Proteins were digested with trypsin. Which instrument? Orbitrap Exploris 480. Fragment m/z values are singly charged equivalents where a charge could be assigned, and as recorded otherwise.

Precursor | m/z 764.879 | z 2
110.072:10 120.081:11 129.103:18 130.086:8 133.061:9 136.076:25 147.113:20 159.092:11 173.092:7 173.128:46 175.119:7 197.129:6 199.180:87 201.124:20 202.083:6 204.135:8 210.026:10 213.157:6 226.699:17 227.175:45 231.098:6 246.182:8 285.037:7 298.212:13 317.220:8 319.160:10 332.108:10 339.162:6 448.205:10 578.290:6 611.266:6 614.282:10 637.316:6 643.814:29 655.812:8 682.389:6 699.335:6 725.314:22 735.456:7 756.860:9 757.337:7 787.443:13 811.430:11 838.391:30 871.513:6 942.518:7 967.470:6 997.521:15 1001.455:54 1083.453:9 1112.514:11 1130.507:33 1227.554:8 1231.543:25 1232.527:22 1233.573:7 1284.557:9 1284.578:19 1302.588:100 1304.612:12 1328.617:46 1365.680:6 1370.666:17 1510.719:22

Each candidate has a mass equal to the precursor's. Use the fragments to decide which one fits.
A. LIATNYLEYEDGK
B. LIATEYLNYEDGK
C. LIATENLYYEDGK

B. Count the b and y ions that match: 10 for A, 13 for B and 11 for C.

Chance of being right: 0.99
Labelled peaks: 129.103: y1-H2O | 130.086: y1-NH3 | 136.076: imm Y | 147.113: y1 | 173.092: int(AT) | 199.180: a2 | 204.135: y2 | 227.175: b2 | 231.098: int(TE) | 298.212: b3 | 319.160: y3 | 448.205: y4 | 611.266: y5 | 699.335: y12-H2O++ | 725.314: y6 | 838.391: y7 | 1001.455: y8 | 1130.507: y9 | 1231.543: y10 | 1284.578: y11-H2O | 1302.588: y11